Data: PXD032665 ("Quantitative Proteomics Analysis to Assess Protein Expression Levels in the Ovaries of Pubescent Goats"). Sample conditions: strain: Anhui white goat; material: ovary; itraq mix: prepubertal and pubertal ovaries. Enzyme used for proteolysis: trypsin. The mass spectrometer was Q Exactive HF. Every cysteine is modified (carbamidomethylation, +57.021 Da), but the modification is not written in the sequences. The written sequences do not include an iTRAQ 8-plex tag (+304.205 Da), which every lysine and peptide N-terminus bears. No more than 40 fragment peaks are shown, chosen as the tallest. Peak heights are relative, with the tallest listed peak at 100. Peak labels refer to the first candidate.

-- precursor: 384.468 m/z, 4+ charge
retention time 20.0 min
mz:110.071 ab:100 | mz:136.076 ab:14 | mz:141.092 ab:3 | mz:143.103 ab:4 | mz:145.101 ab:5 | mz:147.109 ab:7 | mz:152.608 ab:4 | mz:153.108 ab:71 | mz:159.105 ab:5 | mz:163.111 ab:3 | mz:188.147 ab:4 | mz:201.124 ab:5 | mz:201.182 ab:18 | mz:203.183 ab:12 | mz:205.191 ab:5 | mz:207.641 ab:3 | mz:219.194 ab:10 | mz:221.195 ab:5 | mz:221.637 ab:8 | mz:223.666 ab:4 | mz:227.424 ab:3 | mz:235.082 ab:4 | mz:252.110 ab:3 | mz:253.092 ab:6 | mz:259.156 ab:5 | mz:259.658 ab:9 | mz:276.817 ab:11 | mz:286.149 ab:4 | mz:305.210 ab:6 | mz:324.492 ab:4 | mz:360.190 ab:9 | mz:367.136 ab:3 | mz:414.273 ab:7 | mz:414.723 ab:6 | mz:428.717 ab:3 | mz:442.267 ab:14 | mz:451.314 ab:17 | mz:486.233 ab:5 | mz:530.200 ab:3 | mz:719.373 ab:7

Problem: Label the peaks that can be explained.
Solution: imm. H (110.07) | imm. Y (136.08) | b1^2+ (221.64) | int(NH) (252.11) | int(HD) (253.09) | b4^3+ (286.15) | cleaved tag (305.21) | b5^3+ (324.49) | b3^2+ (360.19) | int(NHD) (367.14) | a1 (414.27) | b4^2+ (428.72) | b1 (442.27) | y1 (451.31) | b5^2+ (486.23) | b3 (719.37)

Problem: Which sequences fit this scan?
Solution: HYNHDLK (confidence 0.98)

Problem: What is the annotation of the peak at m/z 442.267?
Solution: That peak, m/z 442.267, is b1: the first residue (H), charge 1+.

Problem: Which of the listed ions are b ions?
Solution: b1, b3, b4 and b5.

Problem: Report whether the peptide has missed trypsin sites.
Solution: Count: 0.